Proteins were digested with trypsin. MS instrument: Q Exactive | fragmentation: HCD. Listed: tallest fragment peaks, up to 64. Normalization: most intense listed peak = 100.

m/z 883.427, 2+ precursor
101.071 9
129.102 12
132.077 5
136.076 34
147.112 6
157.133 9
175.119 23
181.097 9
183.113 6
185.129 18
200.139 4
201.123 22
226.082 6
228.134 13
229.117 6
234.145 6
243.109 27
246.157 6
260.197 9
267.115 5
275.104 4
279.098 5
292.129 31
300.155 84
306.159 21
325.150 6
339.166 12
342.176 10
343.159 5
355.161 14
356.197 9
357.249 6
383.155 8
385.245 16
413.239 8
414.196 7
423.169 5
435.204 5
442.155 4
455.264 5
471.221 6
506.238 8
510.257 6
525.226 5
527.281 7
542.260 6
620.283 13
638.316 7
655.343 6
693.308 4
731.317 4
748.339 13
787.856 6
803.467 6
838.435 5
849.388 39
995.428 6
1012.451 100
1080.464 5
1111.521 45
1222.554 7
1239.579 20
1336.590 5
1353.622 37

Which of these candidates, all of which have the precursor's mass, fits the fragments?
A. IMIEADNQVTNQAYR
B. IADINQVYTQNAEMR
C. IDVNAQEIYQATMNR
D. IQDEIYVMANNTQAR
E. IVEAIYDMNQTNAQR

B, that is, IADINQVYTQNAEMR. Totals of matched b and y ions: 1 for A, 16 for B, 2 for C, 2 for D and 3 for E.

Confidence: confident, 99%
Peak identities:
- y1, 175.12
- y2, 306.16
- y3, 435.20
- y4, 506.24
- y5, 620.28
- y6, 748.34
- y7, 849.39
- y8, 1012.45
- y9, 1111.52
- y10, 1239.58
- y11, 1353.62
- b2, 185.13
- b3, 300.16
- b4, 413.24
- b5, 527.28
- b6, 655.34
- y6-NH3, 731.32
- y8-NH3, 995.43
- y10-NH3, 1222.55
- y11-NH3, 1336.59
- b5-NH3, 510.26
- b6-NH3, 638.32
- a2, 157.13
- a4, 385.25
- int IN-CO, 200.14
- int DI-CO, 201.12
- int IN, 228.13
- int DI, 229.12
- int NQ, 243.11
- int NQV, 342.18
- int DIN, 343.16
- int ADIN, 414.20
- int INQV, 455.26
- int DINQ, 471.22
- imm(Q), 101.07
- imm(Y), 136.08